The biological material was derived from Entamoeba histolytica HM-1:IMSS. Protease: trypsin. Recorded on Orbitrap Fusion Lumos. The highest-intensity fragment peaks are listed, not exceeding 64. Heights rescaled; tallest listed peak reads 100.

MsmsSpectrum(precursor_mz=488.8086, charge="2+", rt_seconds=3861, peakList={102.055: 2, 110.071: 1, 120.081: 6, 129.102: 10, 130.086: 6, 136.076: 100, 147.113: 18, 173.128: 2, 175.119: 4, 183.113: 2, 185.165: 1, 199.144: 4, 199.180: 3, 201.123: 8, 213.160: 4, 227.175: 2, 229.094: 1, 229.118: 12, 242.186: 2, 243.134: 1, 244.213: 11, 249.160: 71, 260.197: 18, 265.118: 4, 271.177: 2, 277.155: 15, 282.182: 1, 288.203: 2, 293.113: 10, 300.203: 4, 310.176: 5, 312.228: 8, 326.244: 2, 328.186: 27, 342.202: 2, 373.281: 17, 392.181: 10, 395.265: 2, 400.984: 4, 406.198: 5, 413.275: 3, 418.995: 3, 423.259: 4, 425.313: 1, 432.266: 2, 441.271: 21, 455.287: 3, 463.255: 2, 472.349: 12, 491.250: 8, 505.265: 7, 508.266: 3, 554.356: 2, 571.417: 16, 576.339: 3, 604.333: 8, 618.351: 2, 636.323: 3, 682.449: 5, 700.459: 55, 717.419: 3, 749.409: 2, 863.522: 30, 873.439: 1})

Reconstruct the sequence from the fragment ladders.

Precursor at m/z 488.8086 and 2+, hence neutral mass 975.603 Da.

y-ion series, C-terminus onward, starting at 19.018 (water plus a proton):
y1 147.113: +128.095 = K
y2 260.197: +113.084 = L/I
y3 373.281: +113.084 = L/I
y4 472.349: +99.068 = V
y5 571.417: +99.068 = V
y6 700.459: +129.042 = E
y7 863.522: +163.063 = Y
Beyond the last y ion, up to the whole peptide (MH+): 113.09 = L/I

For the b series, read from the N-terminus and start from a proton (1.007):
b2 277.155: +276.148 = possibly L/I + Y (order not shown)
b3 406.198: +129.043 = E
b4 505.265: +99.067 = V
b5 604.333: +99.068 = V
b6 717.419: +113.086 = L/I
Delta mass, final b ion to full peptide (MH+ minus water): 241.18 = possibly K + L/I (order not shown)

The peptide that matches is LYEVVLIK, with a calculated mass of 975.600 Da. The masses do not tell L from I, so that choice is not read from the ladders.

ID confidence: 0.99
Fragment ions:
102.055  Imm-E
129.102  y1-H2O
130.086  y1-NH3
136.076  Imm-Y
147.113  y1
185.165  VL-CO internal
199.144  VV internal
199.180  LI-CO internal
201.123  EV-CO internal
213.160  VL internal
227.175  LI internal
229.118  EV internal
242.186  y2-H2O
249.160  a2
260.197  y2
265.118  YE-CO internal
277.155  b2
293.113  YE internal
310.176  EVV-H2O internal
312.228  VVL internal
326.244  VLI internal
328.186  EVV internal
373.281  y3
392.181  YEV internal
406.198  b3
423.259  y7-H2O++
425.313  VVLI internal
432.266  y7++
441.271  EVVL internal
472.349  y4
491.250  YEVV internal
505.265  b4
571.417  y5
576.339  a5
604.333  b5
682.449  y6-H2O
700.459  y6
717.419  b6
863.522  y7